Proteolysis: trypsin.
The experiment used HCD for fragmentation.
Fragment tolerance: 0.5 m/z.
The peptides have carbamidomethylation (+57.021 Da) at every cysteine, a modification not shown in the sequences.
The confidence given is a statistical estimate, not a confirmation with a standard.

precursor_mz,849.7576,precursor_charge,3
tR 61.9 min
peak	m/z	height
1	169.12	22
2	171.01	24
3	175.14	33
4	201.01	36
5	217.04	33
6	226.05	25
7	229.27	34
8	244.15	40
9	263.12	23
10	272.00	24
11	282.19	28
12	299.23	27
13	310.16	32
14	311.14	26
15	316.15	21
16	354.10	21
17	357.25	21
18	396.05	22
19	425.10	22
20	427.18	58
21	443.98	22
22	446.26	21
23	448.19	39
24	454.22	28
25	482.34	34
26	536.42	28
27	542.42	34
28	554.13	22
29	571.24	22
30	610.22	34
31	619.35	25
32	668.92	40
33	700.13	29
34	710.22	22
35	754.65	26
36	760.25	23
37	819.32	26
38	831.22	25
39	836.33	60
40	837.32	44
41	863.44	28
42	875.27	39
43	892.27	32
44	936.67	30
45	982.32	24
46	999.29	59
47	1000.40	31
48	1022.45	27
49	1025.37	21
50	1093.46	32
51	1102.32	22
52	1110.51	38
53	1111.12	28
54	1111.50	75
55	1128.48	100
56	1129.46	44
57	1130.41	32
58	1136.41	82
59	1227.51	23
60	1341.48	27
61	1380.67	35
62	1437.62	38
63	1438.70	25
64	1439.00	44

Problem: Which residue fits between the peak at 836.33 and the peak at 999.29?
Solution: The interval measures 162.96 and matches tyrosine (Y), residue mass 163.06.

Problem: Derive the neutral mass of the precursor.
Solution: First m/z − 1.00728, then × 3: 2546.251 Da.

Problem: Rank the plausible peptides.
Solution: EAAIQLHEFAPLVEYGCHGHLR
P(correct): 99%

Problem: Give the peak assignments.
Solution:
ion	m/z
y1	175.14
b2	201.01
a3	244.15
b3	272.00
y5++	310.16
y3	425.10
y4	482.34
y5	619.35
b13++ or y12-H2O++	710.22
y7-NH3 or y14-H2O++	819.32
y7	836.33
y8-NH3	982.32
y8	999.29
y8 13C	1000.40
b9-NH3	1022.45
b10-NH3	1093.46
b10	1110.51
y9	1128.48
y9 13C	1129.46
y10	1227.51
y12	1437.62
y12 13C	1438.70

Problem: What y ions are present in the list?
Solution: y1, y3, y4, y5, y7, y8, y9, y10 and y12.